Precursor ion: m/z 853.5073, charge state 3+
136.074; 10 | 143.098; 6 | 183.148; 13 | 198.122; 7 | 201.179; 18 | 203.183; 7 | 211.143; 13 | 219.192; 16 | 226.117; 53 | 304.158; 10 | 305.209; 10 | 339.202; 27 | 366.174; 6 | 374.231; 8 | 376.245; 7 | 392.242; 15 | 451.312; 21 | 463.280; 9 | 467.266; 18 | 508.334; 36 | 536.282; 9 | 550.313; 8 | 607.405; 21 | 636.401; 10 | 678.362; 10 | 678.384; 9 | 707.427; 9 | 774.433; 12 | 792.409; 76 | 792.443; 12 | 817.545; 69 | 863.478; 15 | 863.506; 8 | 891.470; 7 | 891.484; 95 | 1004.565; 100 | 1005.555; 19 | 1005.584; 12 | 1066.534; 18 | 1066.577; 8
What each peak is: y1+ +K[+304.2054] = 451.312; y2+ +G = 508.334; y3+ +V = 607.405; y5+ +PL = 817.545; b1+ +[+304.2054]-S = 392.242; b2+ +A = 463.280; b3+ +S = 550.313; b4+ +Q = 678.362; b5+ +N = 792.409; b6+ +V = 891.484; b7+ +I = 1004.565; a6+ = 863.478; int. IP-CO = 183.148; int. PQ-CO = 198.122; int. IP = 211.143; int. PQ = 226.117; int. IPQ = 339.202; tag ion = 305.209
Proposed peptides:
1) [+304.2054]-SASQNVIPQLQSALPLVGK[+304.2054] (confidence 0.99)
PTMs: an iTRAQ 8-plex tag on the N-terminus and an iTRAQ 8-plex tag on K19 | Molecular formula: C100[13C]14H196N30[15N]2O33 | Calculated monoisotopic mass: 2557.5053 Da | Precursor error: -2.0 ppm | Bond coverage: 11 of 18 | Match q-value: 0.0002 | Protein match: Lipoxygenase (Ahy_A09g045482, A0A445BMH6) | Species: Arachis hypogaea | Residues whose order the peaks leave open: P8-L14, P15-L16

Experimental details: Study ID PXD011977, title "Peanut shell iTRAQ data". The biological source of the sample is Arachis hypogaea. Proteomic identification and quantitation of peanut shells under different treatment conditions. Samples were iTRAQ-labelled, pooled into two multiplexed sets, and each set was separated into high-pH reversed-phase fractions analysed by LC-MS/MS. Sample conditions: run type: fraction series; material: shell; extract: high-pH reversed-phase peptide fraction; itraq channels: mixed treatment conditions. The peptides come from proteins digested with trypsin. The mass spectrometer was TripleTOF 5600.